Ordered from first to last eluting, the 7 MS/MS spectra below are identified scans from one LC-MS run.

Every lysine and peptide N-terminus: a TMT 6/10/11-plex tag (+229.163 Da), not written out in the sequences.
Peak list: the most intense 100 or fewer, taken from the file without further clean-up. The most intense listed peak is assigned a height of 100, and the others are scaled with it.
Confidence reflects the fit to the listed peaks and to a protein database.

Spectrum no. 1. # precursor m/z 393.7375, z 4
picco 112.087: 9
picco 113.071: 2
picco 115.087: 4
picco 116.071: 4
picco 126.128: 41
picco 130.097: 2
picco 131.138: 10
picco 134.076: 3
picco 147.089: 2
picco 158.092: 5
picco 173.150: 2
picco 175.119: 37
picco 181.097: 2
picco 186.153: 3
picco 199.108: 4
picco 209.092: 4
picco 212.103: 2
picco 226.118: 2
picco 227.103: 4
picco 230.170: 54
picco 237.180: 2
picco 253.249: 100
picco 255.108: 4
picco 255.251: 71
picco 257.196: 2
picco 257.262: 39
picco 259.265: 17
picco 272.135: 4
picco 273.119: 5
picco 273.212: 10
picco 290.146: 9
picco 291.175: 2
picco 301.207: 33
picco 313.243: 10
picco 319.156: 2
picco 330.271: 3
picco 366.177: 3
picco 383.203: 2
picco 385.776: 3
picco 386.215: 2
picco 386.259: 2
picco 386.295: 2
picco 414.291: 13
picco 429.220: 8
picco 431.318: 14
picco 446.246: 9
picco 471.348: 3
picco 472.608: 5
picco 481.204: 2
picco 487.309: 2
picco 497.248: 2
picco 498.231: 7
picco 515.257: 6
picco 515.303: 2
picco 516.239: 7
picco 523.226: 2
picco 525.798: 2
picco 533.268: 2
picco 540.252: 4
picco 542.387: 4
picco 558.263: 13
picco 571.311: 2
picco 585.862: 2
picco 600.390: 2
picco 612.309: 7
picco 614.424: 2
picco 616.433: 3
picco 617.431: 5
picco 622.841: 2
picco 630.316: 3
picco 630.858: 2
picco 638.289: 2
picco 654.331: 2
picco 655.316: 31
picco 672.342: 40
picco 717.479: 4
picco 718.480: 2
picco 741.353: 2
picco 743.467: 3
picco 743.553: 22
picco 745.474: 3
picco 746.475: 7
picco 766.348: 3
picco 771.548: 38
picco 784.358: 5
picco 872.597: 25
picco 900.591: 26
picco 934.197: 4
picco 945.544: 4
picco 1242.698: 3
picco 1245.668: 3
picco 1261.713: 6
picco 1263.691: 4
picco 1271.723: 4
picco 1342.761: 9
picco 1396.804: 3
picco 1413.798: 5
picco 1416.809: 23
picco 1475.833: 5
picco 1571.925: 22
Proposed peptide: ALKEPERDR (0.99)
Mods: only the fixed ones
Bonds covered: 7 of 8
Neutral mass: 1570.921 Da
Peak labels: 112.087 = immonium R-17, 126.128 = tag reporter, 131.138 = tag reporter, 158.092 = y1-17, 175.119 = y1, 230.170 = whole tag, 272.135 = y2-18, 273.119 = y2-17, 273.212 = a1, 290.146 = y2, 301.207 = b1, 383.203 = internal PER, 386.295 = a2, 414.291 = b2, 429.220 = y3-17, 446.246 = y3, 498.231 = internal PERD, 558.263 = y4-17, 571.311 = y7-17^2, 600.390 = internal LKE, 654.331 = y5-18, 655.316 = y5-17, 672.342 = y5, 743.553 = a3, 771.548 = b3, 784.358 = y6-17, 872.597 = a4, 900.591 = b4, 1271.723 = y8, 1571.925 = precursor

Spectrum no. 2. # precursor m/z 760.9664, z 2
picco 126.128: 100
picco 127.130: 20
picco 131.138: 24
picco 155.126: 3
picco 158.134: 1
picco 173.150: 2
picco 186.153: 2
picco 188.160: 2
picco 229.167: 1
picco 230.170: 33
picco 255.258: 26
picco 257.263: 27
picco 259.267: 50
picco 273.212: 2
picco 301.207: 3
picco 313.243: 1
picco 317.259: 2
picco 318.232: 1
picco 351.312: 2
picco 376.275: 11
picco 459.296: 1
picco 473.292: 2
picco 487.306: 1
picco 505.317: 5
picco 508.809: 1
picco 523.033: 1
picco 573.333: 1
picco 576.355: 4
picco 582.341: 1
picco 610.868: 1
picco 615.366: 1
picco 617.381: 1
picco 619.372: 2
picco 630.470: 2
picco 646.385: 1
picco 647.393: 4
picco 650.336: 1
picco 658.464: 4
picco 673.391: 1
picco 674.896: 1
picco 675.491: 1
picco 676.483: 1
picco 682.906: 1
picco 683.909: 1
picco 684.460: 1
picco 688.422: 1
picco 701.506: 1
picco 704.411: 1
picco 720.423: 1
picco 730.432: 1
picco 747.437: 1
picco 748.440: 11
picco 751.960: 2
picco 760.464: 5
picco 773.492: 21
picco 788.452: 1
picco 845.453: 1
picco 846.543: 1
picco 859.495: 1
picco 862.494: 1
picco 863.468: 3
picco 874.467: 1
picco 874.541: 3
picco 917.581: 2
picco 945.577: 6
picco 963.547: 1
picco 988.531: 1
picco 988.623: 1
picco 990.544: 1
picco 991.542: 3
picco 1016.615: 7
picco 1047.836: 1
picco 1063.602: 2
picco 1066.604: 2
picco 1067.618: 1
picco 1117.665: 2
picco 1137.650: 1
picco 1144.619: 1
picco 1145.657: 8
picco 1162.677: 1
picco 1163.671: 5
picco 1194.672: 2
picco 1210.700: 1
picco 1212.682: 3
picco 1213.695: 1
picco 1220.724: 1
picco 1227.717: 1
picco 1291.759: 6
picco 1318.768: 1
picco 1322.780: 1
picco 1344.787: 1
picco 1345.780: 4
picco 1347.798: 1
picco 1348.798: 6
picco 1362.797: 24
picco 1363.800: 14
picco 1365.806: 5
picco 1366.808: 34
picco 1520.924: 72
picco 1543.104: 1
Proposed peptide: AKDTAAEK (0.99)
Mods: only the fixed ones
Bonds covered: 7 of 7
Neutral mass: 1519.918 Da
Peak labels: 126.128 = tag reporter, 127.130 = tag reporter, 131.138 = tag reporter, 230.170 = whole tag, 273.212 = a1, 301.207 = b1, 376.275 = y1, 473.292 = b5^2, 487.306 = y2-18, 505.317 = y2, 508.809 = b6^2, 573.333 = b7^2, 576.355 = y3, 610.868 = y7^2, 630.470 = a2, 647.393 = y4, 658.464 = b2, 730.432 = y5-18, 748.440 = y5, 751.960 = precursor-18^2, 773.492 = b3, 845.453 = y6-18, 846.543 = a4, 863.468 = y6, 874.541 = b4, 917.581 = a5, 945.577 = b5, 988.623 = a6, 1016.615 = b6, 1117.665 = a7, 1145.657 = b7, 1220.724 = y7, 1520.924 = precursor

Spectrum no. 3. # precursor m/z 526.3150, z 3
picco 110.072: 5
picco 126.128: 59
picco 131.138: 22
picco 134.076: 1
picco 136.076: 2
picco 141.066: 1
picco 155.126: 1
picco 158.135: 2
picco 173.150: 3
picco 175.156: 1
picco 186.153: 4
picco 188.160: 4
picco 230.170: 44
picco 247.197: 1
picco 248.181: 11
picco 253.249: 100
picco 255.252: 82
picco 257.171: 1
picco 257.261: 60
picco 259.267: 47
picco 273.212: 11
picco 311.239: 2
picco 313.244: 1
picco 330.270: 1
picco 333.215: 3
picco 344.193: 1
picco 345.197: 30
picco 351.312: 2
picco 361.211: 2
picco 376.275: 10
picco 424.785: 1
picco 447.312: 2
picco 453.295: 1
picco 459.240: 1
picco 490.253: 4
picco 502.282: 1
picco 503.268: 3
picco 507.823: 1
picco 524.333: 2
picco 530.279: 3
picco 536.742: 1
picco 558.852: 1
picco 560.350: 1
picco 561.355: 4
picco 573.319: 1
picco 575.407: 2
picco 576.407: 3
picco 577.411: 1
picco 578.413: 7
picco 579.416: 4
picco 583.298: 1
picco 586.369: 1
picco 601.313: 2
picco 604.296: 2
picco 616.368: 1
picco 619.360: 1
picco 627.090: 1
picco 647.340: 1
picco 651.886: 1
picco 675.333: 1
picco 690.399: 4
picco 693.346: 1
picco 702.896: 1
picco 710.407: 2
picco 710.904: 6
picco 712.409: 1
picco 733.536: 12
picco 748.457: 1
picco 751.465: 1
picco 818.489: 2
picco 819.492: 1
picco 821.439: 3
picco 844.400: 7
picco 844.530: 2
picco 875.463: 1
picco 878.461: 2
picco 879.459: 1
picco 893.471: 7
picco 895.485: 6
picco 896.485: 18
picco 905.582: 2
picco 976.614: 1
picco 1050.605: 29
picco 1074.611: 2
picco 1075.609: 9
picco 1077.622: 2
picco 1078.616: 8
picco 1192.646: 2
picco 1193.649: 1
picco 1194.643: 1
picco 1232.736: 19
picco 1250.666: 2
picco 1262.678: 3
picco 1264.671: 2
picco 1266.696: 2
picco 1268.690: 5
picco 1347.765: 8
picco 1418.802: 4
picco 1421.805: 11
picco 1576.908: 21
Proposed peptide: DGGAAAGDKK (0.90)
Mods: only the fixed ones
Bonds covered: 8 of 9
Neutral mass: 1575.923 Da
Peak labels: 126.128 = tag reporter, 131.138 = tag reporter, 230.170 = whole tag, 345.197 = b1, 376.275 = y1, 424.785 = y3^2, 453.295 = y4^2, 459.240 = b3, 502.282 = a4, 524.333 = y6^2, 530.279 = b4, 573.319 = a5, 583.298 = b5-18, 601.313 = b5, 733.536 = y2, 844.400 = b8, 905.582 = y4, 976.614 = y5, 1232.736 = y9

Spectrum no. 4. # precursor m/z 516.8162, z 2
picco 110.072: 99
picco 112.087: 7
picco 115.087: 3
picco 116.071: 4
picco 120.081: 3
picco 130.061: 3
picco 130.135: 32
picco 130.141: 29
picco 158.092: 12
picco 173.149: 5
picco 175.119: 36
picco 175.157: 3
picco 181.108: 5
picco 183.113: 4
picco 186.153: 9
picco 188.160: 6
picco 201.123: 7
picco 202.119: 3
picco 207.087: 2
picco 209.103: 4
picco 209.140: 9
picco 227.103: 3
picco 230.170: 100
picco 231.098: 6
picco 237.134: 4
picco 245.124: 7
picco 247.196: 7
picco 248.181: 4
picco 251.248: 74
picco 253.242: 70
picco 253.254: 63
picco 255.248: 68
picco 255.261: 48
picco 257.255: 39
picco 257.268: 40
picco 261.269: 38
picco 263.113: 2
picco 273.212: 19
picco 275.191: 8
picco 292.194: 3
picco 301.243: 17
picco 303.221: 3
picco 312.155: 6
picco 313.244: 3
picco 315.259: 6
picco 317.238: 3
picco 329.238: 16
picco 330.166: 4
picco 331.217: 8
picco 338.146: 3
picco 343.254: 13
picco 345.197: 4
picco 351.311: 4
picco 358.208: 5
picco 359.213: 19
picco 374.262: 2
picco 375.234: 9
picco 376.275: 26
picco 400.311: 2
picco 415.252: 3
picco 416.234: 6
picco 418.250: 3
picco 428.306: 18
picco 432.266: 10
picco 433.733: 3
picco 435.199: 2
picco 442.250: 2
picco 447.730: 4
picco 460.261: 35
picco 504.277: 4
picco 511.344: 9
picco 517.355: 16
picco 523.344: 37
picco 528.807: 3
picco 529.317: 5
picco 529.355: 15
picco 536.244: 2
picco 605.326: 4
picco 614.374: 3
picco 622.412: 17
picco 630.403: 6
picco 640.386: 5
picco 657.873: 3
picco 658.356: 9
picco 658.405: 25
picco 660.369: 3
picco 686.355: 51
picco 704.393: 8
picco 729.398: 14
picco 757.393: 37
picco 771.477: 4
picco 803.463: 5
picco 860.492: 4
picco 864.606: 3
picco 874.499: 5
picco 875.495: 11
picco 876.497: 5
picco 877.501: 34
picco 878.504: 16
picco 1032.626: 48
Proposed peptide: VVTELSR (0.90)
Mods: only the fixed ones
Bonds covered: 6 of 6
Neutral mass: 1031.618 Da
Peak labels: 112.087 = immonium R-17, 130.135 = tag reporter, 130.141 = tag reporter, 158.092 = y1-17, 175.119 = y1, 230.170 = whole tag, 245.124 = y2-17, 301.243 = a1, 329.238 = b1, 358.208 = y3-17, 375.234 = y3, 400.311 = a2, 428.306 = b2, 504.277 = y4, 511.344 = b3-18, 529.355 = b3, 605.326 = y5, 640.386 = b4-18, 704.393 = y6, 771.477 = b5, 1032.626 = precursor

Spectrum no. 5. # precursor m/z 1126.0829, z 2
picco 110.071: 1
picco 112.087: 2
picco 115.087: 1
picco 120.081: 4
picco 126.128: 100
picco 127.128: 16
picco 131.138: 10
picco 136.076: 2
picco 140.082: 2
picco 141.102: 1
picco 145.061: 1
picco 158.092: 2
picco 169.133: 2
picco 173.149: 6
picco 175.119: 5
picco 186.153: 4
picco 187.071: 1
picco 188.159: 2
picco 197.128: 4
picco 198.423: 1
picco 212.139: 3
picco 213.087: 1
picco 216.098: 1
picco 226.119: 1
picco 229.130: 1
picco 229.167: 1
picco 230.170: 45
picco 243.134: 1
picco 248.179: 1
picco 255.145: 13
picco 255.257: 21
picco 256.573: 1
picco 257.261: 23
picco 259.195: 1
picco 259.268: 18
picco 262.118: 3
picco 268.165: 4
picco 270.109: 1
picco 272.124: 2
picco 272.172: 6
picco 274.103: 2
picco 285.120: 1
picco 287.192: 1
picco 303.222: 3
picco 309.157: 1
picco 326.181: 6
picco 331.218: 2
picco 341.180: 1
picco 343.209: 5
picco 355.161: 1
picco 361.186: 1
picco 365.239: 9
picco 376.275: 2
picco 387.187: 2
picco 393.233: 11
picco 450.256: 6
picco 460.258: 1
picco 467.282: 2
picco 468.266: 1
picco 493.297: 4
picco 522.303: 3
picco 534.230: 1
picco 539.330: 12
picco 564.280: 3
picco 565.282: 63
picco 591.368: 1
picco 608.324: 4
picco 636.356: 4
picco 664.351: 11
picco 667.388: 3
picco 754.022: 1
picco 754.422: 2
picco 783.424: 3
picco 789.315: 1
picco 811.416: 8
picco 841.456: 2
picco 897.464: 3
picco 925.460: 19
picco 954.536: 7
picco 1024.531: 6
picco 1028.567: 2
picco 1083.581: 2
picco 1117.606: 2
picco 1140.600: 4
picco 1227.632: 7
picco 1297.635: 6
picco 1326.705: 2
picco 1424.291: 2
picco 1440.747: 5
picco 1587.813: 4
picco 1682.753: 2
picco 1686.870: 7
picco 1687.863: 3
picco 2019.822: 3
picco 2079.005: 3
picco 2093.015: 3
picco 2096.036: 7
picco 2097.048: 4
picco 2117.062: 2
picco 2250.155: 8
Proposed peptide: YGDVFNVSGELSSQPVAPR (0.99)
Mods: only the fixed ones
Bonds covered: 17 of 18
Neutral mass: 2250.151 Da
Peak labels: 112.087 = immonium R-17, 120.081 = immonium F, 126.128 = tag reporter, 127.128 = tag reporter, 131.138 = tag reporter, 136.076 = immonium Y, 145.061 = internal SG, 158.092 = y1-17, 169.133 = internal PV-28, 175.119 = y1, 187.071 = internal GE, 197.128 = internal PV, 216.098 = internal SQ, 226.119 = internal QP, 230.170 = whole tag, 243.134 = internal EL, 255.145 = y2-17, 262.118 = internal FN, 268.165 = internal PVA, 272.124 = internal GDV, 272.172 = y2, 274.103 = internal SGE, 326.181 = y3-17, 343.209 = y3, 361.186 = internal VFN, 365.239 = a1, 387.187 = internal SGEL, 393.233 = b1, 450.256 = b2, 460.258 = internal VFNV, 522.303 = y5-17, 539.330 = y5, 565.282 = b3, 636.356 = a4, 664.351 = b4, 667.388 = y6, 754.422 = y7, 783.424 = a5, 811.416 = b5, 841.456 = y8, 897.464 = a6, 925.460 = b6, 954.536 = y9, 1024.531 = b7, 1083.581 = y10, 1140.600 = y11, 1227.632 = y12, 1297.635 = b10, 1326.705 = y13, 1440.747 = y14, 1587.813 = y15, 1686.870 = y16, 1687.863 = y16 isotope

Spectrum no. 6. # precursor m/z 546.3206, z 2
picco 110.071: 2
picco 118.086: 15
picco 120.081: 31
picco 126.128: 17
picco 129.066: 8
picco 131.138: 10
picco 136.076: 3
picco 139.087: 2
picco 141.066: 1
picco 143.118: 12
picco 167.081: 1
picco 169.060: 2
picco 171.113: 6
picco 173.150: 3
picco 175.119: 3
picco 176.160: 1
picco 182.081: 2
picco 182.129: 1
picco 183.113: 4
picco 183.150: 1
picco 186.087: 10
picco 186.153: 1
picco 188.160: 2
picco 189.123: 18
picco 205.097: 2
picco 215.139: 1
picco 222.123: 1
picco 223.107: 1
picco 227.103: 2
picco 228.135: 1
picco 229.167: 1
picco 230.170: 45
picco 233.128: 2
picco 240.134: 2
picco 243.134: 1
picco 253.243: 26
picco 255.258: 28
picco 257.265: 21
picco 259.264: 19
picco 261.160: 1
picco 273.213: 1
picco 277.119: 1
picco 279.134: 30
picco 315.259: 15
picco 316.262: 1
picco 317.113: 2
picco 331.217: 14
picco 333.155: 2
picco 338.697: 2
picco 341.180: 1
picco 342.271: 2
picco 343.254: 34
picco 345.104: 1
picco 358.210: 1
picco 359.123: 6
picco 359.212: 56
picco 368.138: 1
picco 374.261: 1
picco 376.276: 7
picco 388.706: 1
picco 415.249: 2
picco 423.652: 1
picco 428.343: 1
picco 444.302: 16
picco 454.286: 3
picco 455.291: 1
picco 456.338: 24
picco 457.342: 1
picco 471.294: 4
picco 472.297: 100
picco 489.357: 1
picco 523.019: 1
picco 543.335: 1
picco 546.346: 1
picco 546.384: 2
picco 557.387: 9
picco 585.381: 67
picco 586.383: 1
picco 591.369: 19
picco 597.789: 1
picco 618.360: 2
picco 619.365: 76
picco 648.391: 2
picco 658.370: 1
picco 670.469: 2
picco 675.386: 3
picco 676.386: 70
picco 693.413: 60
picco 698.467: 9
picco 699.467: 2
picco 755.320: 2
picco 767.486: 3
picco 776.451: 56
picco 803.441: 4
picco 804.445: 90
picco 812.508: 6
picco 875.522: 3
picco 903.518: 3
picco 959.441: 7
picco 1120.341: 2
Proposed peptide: ELFGQVAV (0.99)
Mods: only the fixed ones
Bonds covered: 7 of 7
Neutral mass: 1090.627 Da
Peak labels: 118.086 = y1, 120.081 = immonium F, 126.128 = tag reporter, 131.138 = tag reporter, 171.113 = y2-18, 186.087 = internal GQ, 189.123 = y2, 205.097 = internal FG, 228.135 = internal QV, 230.170 = whole tag, 261.160 = internal LF, 331.217 = a1, 333.155 = internal FGQ, 359.212 = b1, 444.302 = a2, 454.286 = b2-18, 455.291 = b2-18 isotope, 472.297 = b2, 591.369 = a3, 619.365 = b3, 648.391 = a4, 658.370 = b4-18, 676.386 = b4, 776.451 = a5, 804.445 = b5, 875.522 = a6, 903.518 = b6

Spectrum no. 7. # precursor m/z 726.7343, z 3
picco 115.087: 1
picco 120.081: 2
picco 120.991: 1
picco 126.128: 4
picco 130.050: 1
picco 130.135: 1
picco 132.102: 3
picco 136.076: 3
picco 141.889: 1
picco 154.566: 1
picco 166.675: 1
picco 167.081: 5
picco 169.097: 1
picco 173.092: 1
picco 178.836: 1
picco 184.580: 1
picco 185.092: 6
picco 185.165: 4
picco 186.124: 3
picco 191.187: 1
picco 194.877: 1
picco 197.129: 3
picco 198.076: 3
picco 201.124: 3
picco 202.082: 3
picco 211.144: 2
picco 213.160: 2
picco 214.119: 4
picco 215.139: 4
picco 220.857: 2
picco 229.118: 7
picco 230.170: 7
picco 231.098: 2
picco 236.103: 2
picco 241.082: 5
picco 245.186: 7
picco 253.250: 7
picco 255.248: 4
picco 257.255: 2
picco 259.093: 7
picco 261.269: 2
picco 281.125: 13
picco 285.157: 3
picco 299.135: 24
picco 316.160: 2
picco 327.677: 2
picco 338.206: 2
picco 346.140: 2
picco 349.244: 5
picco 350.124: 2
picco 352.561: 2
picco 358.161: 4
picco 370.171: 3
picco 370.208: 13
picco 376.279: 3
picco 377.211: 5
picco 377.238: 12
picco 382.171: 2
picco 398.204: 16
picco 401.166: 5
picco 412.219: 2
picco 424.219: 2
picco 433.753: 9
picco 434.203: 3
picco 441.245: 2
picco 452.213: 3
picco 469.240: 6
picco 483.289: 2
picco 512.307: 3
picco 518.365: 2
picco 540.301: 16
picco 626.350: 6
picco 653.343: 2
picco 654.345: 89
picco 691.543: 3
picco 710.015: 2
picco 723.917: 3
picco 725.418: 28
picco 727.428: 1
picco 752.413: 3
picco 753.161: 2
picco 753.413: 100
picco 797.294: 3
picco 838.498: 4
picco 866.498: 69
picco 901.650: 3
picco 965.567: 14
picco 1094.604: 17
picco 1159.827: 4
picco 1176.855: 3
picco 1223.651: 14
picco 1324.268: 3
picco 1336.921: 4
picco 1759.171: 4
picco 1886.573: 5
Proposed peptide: FYNVLVEELPSNVAELL (0.99)
Mods: only the fixed ones
Bonds covered: 10 of 16
Neutral mass: 2177.181 Da
Peak labels: 120.081 = immonium F, 126.128 = tag reporter, 130.135 = tag reporter, 132.102 = y1, 136.076 = immonium Y, 167.081 = internal PS-18, 185.092 = internal PS, 185.165 = internal VL-28, 186.124 = internal NV-28, 201.124 = internal VE-28, 202.082 = internal SN, 211.144 = internal LP, 213.160 = internal VL, 214.119 = internal NV, 229.118 = internal VE, 230.170 = whole tag, 231.098 = internal EE-28, 241.082 = internal EE-18, 245.186 = y2, 259.093 = internal EE, 281.125 = internal PSN-18, 285.157 = internal NVA, 299.135 = internal PSN, 349.244 = a1, 358.161 = internal VEE, 377.238 = b1, 398.204 = internal PSNV, 412.219 = internal LPSN, 469.240 = internal PSNVA, 512.307 = a2, 540.301 = b2, 626.350 = a3, 654.345 = b3, 725.418 = a4, 753.413 = b4, 838.498 = a5, 866.498 = b5, 965.567 = b6, 1094.604 = b7, 1223.651 = b8

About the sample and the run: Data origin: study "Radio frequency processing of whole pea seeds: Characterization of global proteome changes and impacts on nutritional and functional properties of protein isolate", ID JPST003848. The sample under study is from Lathyrus oleraceus subsp. oleraceus. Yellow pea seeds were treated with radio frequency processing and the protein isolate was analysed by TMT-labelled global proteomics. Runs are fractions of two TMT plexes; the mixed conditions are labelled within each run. Sample conditions: material: seed protein isolate. The protein sample was treated with trypsin for digestion. Instrument: Q Exactive.